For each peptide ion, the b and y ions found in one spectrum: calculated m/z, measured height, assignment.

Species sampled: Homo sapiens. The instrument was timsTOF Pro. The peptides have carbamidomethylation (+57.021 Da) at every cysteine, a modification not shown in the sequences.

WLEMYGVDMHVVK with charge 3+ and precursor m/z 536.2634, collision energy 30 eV
300.171:0.38 b2
345.250:0.71 y3
414.226:0.61 y7++
482.309:0.35 y4
524.268:1.00 y9++
728.376:0.46 y6
884.466:0.35 y8
1047.529:0.49 y9

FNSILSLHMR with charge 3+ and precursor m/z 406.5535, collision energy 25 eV
306.159:0.54 y2
322.171:0.82 y5++
349.151:0.97 b3
443.218:0.53 y3
522.271:0.15 b9++
556.302:0.51 y4
643.334:1.00 y5
756.419:0.29 y6
869.503:0.42 y7

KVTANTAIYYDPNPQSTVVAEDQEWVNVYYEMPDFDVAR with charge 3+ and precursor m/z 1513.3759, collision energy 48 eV
246.156:0.83 y2
345.224:0.45 y3
400.255:0.93 b4
460.251:0.64 y4
607.320:0.34 y5
615.346:1.00 b6
686.383:0.60 b7
722.347:0.73 y6
799.467:0.59 b8
819.400:0.62 y7
950.440:0.45 y8
952.438:0.28 y15++
962.531:0.59 b9
982.492:0.63 b18++
1067.544:0.51 b20++
1079.483:0.28 y9
1125.594:0.37 b10
1132.066:0.40 b21++
1240.621:0.37 b11
1242.546:0.35 y10
1318.130:0.97 b24++
1405.609:0.09 y11
1451.717:0.20 b13
1460.704:0.58 b26++
1517.725:0.32 b27++
1567.259:0.38 b28++
1618.721:0.35 y13
1649.754:0.45 y28++

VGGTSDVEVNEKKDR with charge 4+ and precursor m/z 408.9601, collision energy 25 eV
273.672:0.63 y4++
290.146:0.32 y2
315.166:0.34 b4
395.214:0.63 y6++
402.198:0.59 b5
418.241:0.80 y3
444.749:0.53 y7++
509.270:1.00 y8++
517.225:0.37 b6
546.336:0.60 y4
558.804:0.22 y9++
616.294:0.85 b7
616.318:0.79 y10++
675.378:0.98 y5
789.421:0.21 y6
888.490:0.15 y7
1116.601:0.42 y9